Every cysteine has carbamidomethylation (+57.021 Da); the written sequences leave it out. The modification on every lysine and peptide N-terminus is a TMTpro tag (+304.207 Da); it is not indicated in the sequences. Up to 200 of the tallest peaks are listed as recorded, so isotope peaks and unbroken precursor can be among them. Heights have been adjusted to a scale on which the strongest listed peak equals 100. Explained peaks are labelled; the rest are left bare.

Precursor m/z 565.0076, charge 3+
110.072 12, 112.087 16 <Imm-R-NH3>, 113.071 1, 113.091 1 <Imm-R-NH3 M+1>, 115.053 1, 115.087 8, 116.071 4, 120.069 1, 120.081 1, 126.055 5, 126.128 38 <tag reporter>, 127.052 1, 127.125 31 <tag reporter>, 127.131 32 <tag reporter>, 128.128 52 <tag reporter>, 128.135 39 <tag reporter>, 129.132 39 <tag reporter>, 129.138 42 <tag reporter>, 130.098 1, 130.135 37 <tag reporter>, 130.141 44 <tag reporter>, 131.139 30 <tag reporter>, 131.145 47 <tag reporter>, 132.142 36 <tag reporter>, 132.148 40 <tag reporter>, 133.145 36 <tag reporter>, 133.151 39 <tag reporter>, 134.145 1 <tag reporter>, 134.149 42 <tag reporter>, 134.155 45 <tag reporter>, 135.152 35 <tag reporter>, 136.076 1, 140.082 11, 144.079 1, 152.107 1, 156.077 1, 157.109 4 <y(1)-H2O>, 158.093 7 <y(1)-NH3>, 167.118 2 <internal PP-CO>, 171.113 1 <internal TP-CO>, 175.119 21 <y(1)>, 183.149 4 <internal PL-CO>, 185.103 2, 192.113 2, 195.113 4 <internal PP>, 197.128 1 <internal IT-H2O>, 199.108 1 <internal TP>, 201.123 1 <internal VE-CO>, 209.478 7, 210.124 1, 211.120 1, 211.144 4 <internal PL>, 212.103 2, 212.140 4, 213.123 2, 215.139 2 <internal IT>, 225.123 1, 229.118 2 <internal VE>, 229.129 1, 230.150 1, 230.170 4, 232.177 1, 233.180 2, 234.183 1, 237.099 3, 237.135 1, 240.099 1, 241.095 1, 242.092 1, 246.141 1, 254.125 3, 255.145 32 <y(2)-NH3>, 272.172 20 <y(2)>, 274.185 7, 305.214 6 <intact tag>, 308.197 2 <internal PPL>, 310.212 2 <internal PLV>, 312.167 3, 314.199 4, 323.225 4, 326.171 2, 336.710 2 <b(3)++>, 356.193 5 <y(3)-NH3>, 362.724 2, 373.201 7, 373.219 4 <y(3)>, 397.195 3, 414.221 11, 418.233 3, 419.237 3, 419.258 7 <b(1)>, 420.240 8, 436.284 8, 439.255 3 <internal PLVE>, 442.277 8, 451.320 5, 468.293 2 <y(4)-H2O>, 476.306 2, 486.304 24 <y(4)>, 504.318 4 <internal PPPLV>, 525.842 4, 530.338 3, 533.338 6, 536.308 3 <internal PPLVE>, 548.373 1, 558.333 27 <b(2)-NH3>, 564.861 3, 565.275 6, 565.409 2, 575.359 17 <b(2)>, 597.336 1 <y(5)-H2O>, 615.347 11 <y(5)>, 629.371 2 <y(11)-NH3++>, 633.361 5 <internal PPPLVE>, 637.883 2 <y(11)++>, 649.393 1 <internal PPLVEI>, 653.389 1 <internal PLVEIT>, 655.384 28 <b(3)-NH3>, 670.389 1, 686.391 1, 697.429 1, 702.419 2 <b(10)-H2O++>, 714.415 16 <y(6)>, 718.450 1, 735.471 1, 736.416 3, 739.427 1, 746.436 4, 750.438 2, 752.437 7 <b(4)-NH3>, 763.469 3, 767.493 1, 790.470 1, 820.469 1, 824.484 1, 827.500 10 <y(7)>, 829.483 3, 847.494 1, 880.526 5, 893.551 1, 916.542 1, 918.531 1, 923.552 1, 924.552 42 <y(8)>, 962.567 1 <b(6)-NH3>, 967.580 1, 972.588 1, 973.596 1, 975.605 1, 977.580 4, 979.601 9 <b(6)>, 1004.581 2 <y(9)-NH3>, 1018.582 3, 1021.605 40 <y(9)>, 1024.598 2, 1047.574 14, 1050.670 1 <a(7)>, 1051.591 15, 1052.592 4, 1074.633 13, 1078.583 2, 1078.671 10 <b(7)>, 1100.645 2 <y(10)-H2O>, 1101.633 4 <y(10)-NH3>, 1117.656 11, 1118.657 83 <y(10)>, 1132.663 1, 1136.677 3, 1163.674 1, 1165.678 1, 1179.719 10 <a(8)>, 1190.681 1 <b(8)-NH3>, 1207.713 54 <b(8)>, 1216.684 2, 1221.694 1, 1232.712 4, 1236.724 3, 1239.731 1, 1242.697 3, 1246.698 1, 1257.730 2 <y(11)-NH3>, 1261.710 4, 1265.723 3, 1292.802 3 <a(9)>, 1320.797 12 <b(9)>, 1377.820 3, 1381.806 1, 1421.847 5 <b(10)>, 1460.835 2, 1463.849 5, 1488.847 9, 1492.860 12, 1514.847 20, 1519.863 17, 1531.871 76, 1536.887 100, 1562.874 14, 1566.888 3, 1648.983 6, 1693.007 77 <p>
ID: NRPPPLVEITPR
ID confidence: 0.99
Other contenders: none close
Calculated monoisotopic mass: 1692.0007 Da; Precursor mass error: +0.1 ppm; Share of listed intensity explained: 70%; Protein's organism: Homo sapiens

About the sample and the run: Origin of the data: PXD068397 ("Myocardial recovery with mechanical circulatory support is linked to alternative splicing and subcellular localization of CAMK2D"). The sample derives from Homo sapiens. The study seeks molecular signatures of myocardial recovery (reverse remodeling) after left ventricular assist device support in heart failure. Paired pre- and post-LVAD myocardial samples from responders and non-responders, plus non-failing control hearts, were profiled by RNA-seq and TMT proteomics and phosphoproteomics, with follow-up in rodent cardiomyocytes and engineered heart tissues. Protein cleavage by trypsin. The data come from Q Exactive HF-X. These are deconvoluted peaks, so an ion of higher charge, the precursor included, can appear at its 1+ m/z.